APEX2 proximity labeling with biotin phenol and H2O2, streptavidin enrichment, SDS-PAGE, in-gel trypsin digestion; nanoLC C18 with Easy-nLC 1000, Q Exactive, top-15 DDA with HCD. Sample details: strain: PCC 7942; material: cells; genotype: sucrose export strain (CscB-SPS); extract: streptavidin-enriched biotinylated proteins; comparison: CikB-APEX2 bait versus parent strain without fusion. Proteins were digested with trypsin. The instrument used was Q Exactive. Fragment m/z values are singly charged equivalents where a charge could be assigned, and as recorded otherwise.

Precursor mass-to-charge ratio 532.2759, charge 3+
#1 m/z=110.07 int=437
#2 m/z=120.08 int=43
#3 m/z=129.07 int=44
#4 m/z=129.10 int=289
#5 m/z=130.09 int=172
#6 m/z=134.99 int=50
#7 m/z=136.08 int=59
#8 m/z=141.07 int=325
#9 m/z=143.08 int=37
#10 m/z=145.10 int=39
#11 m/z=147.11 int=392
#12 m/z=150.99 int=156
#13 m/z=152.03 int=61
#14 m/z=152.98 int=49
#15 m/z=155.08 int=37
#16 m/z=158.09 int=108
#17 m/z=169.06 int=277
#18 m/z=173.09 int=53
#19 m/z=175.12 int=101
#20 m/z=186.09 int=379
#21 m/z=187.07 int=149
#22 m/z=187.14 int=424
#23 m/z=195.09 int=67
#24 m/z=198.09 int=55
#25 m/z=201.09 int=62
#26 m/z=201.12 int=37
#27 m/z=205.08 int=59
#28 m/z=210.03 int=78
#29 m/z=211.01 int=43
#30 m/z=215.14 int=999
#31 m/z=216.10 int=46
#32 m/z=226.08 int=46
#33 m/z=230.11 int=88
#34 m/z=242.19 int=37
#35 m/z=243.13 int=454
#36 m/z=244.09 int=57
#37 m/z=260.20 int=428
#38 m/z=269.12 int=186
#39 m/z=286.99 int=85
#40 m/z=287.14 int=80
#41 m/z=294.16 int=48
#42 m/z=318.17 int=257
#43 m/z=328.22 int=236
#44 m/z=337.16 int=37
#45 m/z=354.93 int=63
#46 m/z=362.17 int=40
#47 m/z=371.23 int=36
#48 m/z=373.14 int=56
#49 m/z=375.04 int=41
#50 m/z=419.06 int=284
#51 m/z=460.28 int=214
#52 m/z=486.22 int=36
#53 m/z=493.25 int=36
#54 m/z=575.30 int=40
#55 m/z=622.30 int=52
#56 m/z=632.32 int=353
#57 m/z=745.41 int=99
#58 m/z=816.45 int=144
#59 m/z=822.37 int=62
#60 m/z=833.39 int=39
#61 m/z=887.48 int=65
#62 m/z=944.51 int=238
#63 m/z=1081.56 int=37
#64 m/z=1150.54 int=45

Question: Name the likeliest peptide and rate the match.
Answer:
#1 ANTAGVHGAALGDAEIK | 99%

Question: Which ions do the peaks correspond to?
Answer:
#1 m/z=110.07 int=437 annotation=immonium H
#2 m/z=120.08 int=43 annotation=unassigned
#3 m/z=129.07 int=44 annotation=internal-AG
#4 m/z=129.10 int=289 annotation=y1-H2O
#5 m/z=130.09 int=172 annotation=y1-NH3
#6 m/z=134.99 int=50 annotation=unassigned
#7 m/z=136.08 int=59 annotation=unassigned
#8 m/z=141.07 int=325 annotation=unassigned
#9 m/z=143.08 int=37 annotation=internal-AA
#10 m/z=145.10 int=39 annotation=internal-TA-CO
#11 m/z=147.11 int=392 annotation=y1
#12 m/z=150.99 int=156 annotation=unassigned
#13 m/z=152.03 int=61 annotation=unassigned
#14 m/z=152.98 int=49 annotation=unassigned
#15 m/z=155.08 int=37 annotation=internal-TA-H2O
#16 m/z=158.09 int=108 annotation=a2
#17 m/z=169.06 int=277 annotation=b2-NH3
#18 m/z=173.09 int=53 annotation=internal-TA
#19 m/z=175.12 int=101 annotation=unassigned
#20 m/z=186.09 int=379 annotation=b2
#21 m/z=187.07 int=149 annotation=internal-DA
#22 m/z=187.14 int=424 annotation=unassigned
#23 m/z=195.09 int=67 annotation=internal-HG
#24 m/z=198.09 int=55 annotation=internal-NT-H2O
#25 m/z=201.09 int=62 annotation=internal-AE
#26 m/z=201.12 int=37 annotation=unassigned
#27 m/z=205.08 int=59 annotation=unassigned
#28 m/z=210.03 int=78 annotation=unassigned
#29 m/z=211.01 int=43 annotation=unassigned
#30 m/z=215.14 int=999 annotation=internal-EI-CO
#31 m/z=216.10 int=46 annotation=internal-NT
#32 m/z=226.08 int=46 annotation=unassigned
#33 m/z=230.11 int=88 annotation=internal-TAG
#34 m/z=242.19 int=37 annotation=y2-H2O
#35 m/z=243.13 int=454 annotation=internal-EI
#36 m/z=244.09 int=57 annotation=internal-GDA
#37 m/z=260.20 int=428 annotation=y2
#38 m/z=269.12 int=186 annotation=b3-H2O
#39 m/z=286.99 int=85 annotation=unassigned
#40 m/z=287.14 int=80 annotation=b3
#41 m/z=294.16 int=48 annotation=internal-GVH
#42 m/z=318.17 int=257 annotation=unassigned
#43 m/z=328.22 int=236 annotation=unassigned
#44 m/z=337.16 int=37 annotation=internal-HGAA
#45 m/z=354.93 int=63 annotation=unassigned
#46 m/z=362.17 int=40 annotation=unassigned
#47 m/z=371.23 int=36 annotation=y3-H2O
#48 m/z=373.14 int=56 annotation=internal-GDAE
#49 m/z=375.04 int=41 annotation=unassigned
#50 m/z=419.06 int=284 annotation=unassigned
#51 m/z=460.28 int=214 annotation=y4
#52 m/z=486.22 int=36 annotation=unassigned
#53 m/z=493.25 int=36 annotation=unassigned
#54 m/z=575.30 int=40 annotation=y5
#55 m/z=622.30 int=52 annotation=unassigned
#56 m/z=632.32 int=353 annotation=y6
#57 m/z=745.41 int=99 annotation=y7
#58 m/z=816.45 int=144 annotation=y8
#59 m/z=822.37 int=62 annotation=unassigned
#60 m/z=833.39 int=39 annotation=b10-NH3
#61 m/z=887.48 int=65 annotation=y9
#62 m/z=944.51 int=238 annotation=y10
#63 m/z=1081.56 int=37 annotation=y11
#64 m/z=1150.54 int=45 annotation=unassigned

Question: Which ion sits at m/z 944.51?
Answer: m/z 944.51 is labelled y10, which refers to the last 10 residues (GAALGDAEIK), charge 1+.

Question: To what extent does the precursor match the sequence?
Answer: The theoretical value, m/z 532.2776, yields a relative error of -3.3 ppm.

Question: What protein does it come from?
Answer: Transketolase (Synpcc7942_0538, Q31QU9), residues 262 to 278.